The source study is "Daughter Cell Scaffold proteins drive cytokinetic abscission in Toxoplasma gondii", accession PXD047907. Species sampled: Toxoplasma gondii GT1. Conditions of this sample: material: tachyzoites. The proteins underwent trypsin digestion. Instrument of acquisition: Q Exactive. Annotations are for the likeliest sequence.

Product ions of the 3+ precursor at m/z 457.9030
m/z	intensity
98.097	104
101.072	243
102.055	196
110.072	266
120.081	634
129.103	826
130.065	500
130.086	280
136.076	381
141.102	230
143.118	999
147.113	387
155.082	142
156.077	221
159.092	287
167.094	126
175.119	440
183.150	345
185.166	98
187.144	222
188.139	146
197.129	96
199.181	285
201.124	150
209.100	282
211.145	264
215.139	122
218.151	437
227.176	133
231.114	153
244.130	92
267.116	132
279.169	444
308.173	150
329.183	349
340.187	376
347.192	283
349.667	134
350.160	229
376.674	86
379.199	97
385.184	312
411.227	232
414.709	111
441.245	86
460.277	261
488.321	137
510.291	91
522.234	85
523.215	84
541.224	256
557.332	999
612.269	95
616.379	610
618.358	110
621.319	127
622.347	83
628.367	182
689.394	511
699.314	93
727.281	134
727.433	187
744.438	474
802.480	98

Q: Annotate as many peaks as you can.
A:
* 147.113 = y1 +K
* 218.151 = y2 +A
* 347.192 = y3 +E
* 460.277 = y4 +I
* 557.332 = y5 +P
* 279.169 = y5^2
* 628.367 = y6 +A
* 129.103 = y1-18
* 130.086 = y1-17
* 201.124 = y2-17
* 329.183 = y3-18
* 541.224 = b5-17
* 101.072 = a1
* 340.187 = int. PIE
* 411.227 = int. APIE
* 102.055 = immonium E
* 159.092 = immonium W

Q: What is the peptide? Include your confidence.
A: QADKDWAPIEAK - 99%

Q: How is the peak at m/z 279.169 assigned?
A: The ion observed at m/z 279.169 is y5^2. It represents the last 5 residues (PIEAK), charge 2+.

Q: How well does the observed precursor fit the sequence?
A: Against the calculated m/z of 457.9016, the error is +3.0 ppm.

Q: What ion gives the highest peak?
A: m/z 557.332 is assigned as y5, that is, the last 5 residues (PIEAK), charge 1+.

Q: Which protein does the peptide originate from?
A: Peptidase M16 inactive domain-containing protein (TGGT1_227948, S7W5W7), residues 963 to 974.